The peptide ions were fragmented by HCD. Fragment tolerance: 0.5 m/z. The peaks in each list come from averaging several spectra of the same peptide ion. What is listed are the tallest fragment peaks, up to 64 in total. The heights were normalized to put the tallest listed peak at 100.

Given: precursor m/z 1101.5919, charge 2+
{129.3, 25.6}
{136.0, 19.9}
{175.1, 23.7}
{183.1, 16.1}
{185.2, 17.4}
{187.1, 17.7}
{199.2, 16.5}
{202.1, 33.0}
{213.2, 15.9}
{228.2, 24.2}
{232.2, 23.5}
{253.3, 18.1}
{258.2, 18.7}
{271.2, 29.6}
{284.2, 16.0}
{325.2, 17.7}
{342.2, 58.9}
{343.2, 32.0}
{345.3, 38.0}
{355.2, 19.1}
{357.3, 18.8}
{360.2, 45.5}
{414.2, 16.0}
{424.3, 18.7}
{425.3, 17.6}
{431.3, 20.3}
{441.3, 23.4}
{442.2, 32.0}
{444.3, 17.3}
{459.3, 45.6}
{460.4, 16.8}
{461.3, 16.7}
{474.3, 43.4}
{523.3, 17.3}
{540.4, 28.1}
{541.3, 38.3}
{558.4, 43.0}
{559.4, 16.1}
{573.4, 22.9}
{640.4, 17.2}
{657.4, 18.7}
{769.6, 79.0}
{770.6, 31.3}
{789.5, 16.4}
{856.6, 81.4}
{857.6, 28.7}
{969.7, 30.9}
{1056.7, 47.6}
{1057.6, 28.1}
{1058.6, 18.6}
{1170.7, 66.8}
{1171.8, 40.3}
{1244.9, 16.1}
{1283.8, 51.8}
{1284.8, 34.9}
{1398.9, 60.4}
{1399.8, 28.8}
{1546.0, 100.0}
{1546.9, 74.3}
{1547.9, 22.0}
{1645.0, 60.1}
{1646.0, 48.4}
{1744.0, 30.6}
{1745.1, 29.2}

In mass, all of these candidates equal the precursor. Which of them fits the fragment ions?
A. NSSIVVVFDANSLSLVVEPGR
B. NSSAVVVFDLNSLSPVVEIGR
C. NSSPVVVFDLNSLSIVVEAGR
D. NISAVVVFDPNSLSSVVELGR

B, sequence NSSAVVVFDLNSLSPVVEIGR. The b and y ion matches total 11 for A, 20 for B, 4 for C and 7 for D.

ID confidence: 0.99
Ions assigned:
* 175.1 = y1
* 185.2 = b2-NH3
* 202.1 = b2
* 232.2 = y2
* 271.2 = b3-H2O
* 342.2 = b4-H2O
* 345.3 = y3
* 360.2 = b4
* 431.3 = a5
* 441.3 = b5-H2O
* 442.2 = b5-NH3
* 459.3 = b5
* 460.4 = b5 isotope
* 474.3 = y4
* 540.4 = b6-H2O
* 541.3 = b6-NH3
* 558.4 = b6
* 559.4 = b6 isotope
* 573.4 = y5
* 640.4 = b7-NH3
* 657.4 = b7
* 769.6 = y7
* 770.6 = y7 isotope
* 856.6 = y8
* 857.6 = y8 isotope
* 969.7 = y9
* 1056.7 = y10
* 1057.6 = y10 isotope
* 1170.7 = y11
* 1171.8 = y11 isotope
* 1283.8 = y12
* 1284.8 = y12 isotope
* 1398.9 = y13
* 1399.8 = y13 isotope
* 1546.0 = y14
* 1546.9 = y14 isotope
* 1645.0 = y15
* 1646.0 = y15 isotope
* 1744.0 = y16
* 1745.1 = y16 isotope